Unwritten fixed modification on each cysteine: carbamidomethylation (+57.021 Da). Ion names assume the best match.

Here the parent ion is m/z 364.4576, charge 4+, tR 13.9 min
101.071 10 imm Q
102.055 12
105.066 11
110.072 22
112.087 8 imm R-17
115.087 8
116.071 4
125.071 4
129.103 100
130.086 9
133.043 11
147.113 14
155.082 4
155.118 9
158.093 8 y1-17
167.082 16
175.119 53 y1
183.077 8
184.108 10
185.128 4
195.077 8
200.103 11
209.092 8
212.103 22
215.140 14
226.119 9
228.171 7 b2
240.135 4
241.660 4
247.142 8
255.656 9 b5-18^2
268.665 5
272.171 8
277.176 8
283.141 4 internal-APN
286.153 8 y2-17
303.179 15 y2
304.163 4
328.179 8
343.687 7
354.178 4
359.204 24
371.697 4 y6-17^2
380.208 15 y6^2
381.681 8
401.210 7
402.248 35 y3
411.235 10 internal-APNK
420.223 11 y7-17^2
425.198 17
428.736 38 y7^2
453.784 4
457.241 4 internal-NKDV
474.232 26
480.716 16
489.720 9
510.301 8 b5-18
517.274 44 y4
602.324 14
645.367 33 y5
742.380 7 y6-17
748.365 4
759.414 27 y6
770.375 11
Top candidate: VKAQTAPNKDVQR (0.99)
Molecular formula: C61H107N21O20
Calculated mass: 1453.8001 Da
Intensity explained: 41%
Bonds covered: 8 of 12
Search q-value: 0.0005
Protein: Alanine--tRNA ligase, cytoplasmic (AARS1, P49588)
Organism: Homo sapiens
Order not fixed by the main ion series: V1-K2, A3-A6

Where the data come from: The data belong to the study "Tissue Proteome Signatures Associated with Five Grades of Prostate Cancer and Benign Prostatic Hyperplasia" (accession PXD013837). Species sampled: Homo sapiens. Label-free proteomics profiled prostate tissues from prostate cancer patients across five Gleason-based grades relative to benign prostatic hyperplasia to find proteins that separate low and high grade disease. This deposit contains only the five benign prostatic hyperplasia tissues. Recorded for this sample: material: prostate tissue; clinical group: benign prostatic hyperplasia. The proteins underwent trypsin digestion. Acquisition: HCD on Q Exactive.